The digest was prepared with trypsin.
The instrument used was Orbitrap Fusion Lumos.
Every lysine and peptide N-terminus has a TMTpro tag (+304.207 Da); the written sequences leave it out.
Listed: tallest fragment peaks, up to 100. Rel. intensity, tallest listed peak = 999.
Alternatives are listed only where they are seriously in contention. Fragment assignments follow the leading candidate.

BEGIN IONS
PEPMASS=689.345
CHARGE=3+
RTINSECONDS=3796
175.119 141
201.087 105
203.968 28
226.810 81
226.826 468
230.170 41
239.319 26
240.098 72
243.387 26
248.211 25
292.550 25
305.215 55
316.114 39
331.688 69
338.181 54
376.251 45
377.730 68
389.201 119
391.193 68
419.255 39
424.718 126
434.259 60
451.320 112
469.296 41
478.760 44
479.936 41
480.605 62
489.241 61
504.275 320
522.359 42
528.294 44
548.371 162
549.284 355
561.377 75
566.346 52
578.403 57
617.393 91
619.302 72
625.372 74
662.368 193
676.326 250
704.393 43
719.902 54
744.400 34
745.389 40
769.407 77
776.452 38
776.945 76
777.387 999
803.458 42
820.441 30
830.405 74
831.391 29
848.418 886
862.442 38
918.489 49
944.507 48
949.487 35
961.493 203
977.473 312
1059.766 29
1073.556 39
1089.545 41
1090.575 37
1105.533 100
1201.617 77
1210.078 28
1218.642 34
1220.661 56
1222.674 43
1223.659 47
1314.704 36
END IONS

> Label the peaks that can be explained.
m/z 175.12: y1
m/z 201.09: int(AE)
m/z 305.22: tag ion
m/z 316.11: int(DAE)
m/z 391.19: y3
m/z 434.26: b1
m/z 504.28: y4
m/z 549.28: b2
m/z 619.30: y5
m/z 662.37: b3
m/z 676.33: y6
m/z 777.39: b4
m/z 831.39: y8-NH3
m/z 961.49: y9
m/z 977.47: b6
m/z 1089.55: y10
m/z 1105.53: b7

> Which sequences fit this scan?
  EDIDAEQLATGDLSER (0.99)
Likely interfering peptide: AAGLHLQESIAEQGALR [z=3] - b4 617.39, y7 744.40, y10 1073.56, y11 1201.62, y12 1314.70